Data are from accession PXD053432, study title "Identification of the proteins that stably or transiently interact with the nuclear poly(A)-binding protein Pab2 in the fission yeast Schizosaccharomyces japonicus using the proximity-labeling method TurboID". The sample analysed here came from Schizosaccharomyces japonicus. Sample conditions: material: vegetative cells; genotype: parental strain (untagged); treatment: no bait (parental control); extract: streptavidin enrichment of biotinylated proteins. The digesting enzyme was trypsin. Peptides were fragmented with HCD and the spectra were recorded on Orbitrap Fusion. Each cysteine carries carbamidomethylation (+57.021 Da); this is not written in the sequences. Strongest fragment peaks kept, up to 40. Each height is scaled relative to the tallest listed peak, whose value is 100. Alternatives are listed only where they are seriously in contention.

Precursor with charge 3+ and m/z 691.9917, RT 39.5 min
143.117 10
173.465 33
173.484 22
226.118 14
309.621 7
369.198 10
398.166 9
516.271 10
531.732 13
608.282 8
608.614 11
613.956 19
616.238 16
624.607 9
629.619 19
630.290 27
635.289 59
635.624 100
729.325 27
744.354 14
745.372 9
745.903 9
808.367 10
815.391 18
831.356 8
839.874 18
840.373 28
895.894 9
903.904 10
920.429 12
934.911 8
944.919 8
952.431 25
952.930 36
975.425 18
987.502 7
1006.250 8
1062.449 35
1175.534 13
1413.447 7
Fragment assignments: y17+++ iso1 = 635.624, y17+++ = 635.289, y17++ iso1 = 952.930, y9 = 1062.449, y15++ iso1 = 840.373, y17++ = 952.431, y15++ = 839.874, y8 = 975.425, y7 = 815.391, internal PQGDAM[Oxidation] = 616.238, y6 = 744.354, y9++ = 531.732, y10 = 1175.534, y17-CH4SO++ = 920.429, y3 = 369.198, y4 = 516.271, y16++ = 903.904, a2 = 143.117, internal PQGD = 398.166, y15-NH3++ = 831.356
ID: GIPQGDAM[Oxidation]ILSCANNFHGR
Conf.: very strong
PTMs: oxidation on M8; Molecular formula: C86H136N28O28S2; Calculated monoisotopic mass: 2072.9520 Da; Intensity explained: 63%; Bond coverage: 10 of 18